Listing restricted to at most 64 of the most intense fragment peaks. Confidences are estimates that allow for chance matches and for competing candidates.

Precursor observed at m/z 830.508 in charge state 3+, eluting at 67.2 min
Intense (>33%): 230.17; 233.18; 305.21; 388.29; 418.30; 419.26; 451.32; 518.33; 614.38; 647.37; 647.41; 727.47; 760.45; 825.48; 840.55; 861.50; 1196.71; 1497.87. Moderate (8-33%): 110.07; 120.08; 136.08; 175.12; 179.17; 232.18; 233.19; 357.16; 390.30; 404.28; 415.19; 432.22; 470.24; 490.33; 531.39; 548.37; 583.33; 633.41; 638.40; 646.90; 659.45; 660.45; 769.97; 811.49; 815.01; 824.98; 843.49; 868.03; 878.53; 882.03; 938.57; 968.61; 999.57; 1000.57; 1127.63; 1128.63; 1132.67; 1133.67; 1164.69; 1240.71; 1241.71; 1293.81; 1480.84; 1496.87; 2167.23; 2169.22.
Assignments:
ion	m/z
imm(Y)	136.08
tag ion	305.21
PMQ internal	357.16
b1	419.26
y1	451.32
PMQI internal	470.24
a2	490.33
b2	518.33
PMQIL internal	583.33
y2	614.38
b6-H2O++	638.40
b3	647.37
b6++	647.41
y3	727.47
b4	760.45
y8++	815.01
b9++	825.48
y4	840.55
b5-H2O	843.49
b5	861.50
b10++	882.03
b11++	938.57
y5	968.61
y7	1196.71
b6	1293.81
Top hit: (+304.21)-NVELTK(+304.21)PMQILYK(+304.21), high
Mods: a TMTpro tag on the N-terminus, a TMTpro tag on K6 and a TMTpro tag on K13
Chemical formula: C96[13C]21H196N20[15N]6O29S
Theoretical neutral mass: 2488.4909 Da
Intensity explained: 55%
From protein: CCR4-NOT transcription complex subunit 1 (Cnot1, Q6ZQ08)
Location: 2080-2092
Species: Mus musculus

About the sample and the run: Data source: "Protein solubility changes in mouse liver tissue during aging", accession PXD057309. Species sampled: Mus musculus. Recorded for this sample: run type: fraction series; material: liver; fraction: 15. The enzyme used for digestion was trypsin. Fragmentation by HCD; spectra measured on Orbitrap Exploris 480.